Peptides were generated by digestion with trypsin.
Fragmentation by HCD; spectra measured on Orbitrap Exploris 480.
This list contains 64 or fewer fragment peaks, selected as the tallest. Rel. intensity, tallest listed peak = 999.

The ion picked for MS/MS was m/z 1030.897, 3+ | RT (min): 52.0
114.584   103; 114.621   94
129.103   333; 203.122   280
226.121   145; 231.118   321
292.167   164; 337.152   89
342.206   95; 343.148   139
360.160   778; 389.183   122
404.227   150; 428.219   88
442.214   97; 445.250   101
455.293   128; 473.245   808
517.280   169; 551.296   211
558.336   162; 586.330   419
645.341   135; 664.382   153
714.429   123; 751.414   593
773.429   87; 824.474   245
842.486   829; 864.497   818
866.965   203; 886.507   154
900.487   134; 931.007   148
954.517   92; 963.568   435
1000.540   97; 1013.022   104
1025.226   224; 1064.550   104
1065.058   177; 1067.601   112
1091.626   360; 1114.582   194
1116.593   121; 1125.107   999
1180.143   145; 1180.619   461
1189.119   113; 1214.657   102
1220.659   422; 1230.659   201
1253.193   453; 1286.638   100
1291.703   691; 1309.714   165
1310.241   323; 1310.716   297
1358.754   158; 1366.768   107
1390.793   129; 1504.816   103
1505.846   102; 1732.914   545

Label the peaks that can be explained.
y20 2+ at 1125.107, b7 at 842.486, y8 at 864.497, b4 at 473.245, b3 at 360.160, y12 at 1291.703, y7 at 751.414, y16 at 1732.914, y21-NH3 2+ at 1180.619, y9 at 963.568, y11 at 1220.659, b5 at 586.330, y10 at 1091.626, b2 at 231.118, a2 at 203.122, b7-H2O at 824.474, p-NH3 3+ at 1025.226, y5 at 551.296, y16 2+ at 866.965, b10 at 1230.659, b18 2+ iso1 at 1065.058, int(PQYK) at 517.280, y23 2+ at 1309.714, int(YK) at 292.167, a5 at 558.336, b11 at 1358.754, y6 at 664.382, y4 at 404.227, y17 2+ at 931.007, int(QP) at 226.121, int(PMN) at 343.148, b15 2+ at 900.487, y13 at 1390.793, b6 at 714.429, int(PQY) at 389.183, y20-NH3 2+ at 1116.593, y21 2+ at 1189.119, b9 at 1067.601, b18 2+ at 1064.550, y14 at 1504.816, a4 at 445.250, int(PMNV) at 442.214, int(VEL) at 342.206, int(VAEQ) at 428.219

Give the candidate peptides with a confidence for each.
MVELLKQPQYKPMNVAEQVISLFAGTR
Certainty: 0.99

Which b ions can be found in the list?
b2, b3, b4, b5, b6, b7, b9, b10, b11, b15 and b18.

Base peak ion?
The peak at m/z 1125.107 comes from y20 2+, that is, the last 20 residues (PQYKPMNVAEQVISLFAGTR), charge 2+.

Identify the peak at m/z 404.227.
Identity of m/z 404.227: y4 - the last 4 residues (AGTR), charge 1+.

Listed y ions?
y4, y5, y6, y7, y8, y9, y10, y11, y12, y13, y14, y16, y17, y20, y21 and y23.